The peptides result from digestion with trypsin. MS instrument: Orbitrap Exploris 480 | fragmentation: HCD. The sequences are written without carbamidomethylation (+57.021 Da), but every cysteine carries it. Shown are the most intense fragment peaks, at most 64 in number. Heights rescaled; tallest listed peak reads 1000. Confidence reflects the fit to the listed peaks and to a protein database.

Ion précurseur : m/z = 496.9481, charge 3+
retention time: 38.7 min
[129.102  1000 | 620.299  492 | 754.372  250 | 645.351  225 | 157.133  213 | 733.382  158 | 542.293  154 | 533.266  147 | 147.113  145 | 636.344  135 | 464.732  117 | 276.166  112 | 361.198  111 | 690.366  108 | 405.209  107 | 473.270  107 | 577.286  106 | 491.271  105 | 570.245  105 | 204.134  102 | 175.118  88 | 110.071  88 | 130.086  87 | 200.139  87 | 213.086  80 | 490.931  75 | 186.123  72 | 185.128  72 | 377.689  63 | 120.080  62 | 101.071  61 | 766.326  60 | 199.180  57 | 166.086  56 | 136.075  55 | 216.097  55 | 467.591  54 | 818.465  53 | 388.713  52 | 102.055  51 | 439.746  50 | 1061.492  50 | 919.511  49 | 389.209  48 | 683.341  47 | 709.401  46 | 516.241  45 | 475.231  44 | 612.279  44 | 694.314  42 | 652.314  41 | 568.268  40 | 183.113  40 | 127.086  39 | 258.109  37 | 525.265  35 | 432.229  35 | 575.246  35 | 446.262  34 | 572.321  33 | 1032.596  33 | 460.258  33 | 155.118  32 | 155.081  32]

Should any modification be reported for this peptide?
No.

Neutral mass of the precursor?
First m/z − 1.00728, then × 3: 1487.822 Da.

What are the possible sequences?
AKEQLTKLEETAK, firm, 99%

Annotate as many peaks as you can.
147.113 y1, 577.286 y5, 690.366 y6, 818.465 y7, 919.511 y8, 460.258 y8^2, 1032.596 y9, 645.351 y11^2, 709.401 y12^2, 473.270 y12^3, 200.139 b2, 636.344 b11^2, 129.102 y1-18, 130.086 y1-17, 572.321 y10-17^2, 183.113 b2-17, 491.271 precursor-17^3, 101.071 immonium Q, 102.055 immonium E
Further peaks fit a co-eluting peptide: ALKDNPDISQETR/3 at m/z 496.25, with 175.118 y1, 185.128 b2, 276.166 y2, 405.209 y3, 533.266 y4, 542.293 b5, 620.299 y5, 733.382 y6, 754.372 b7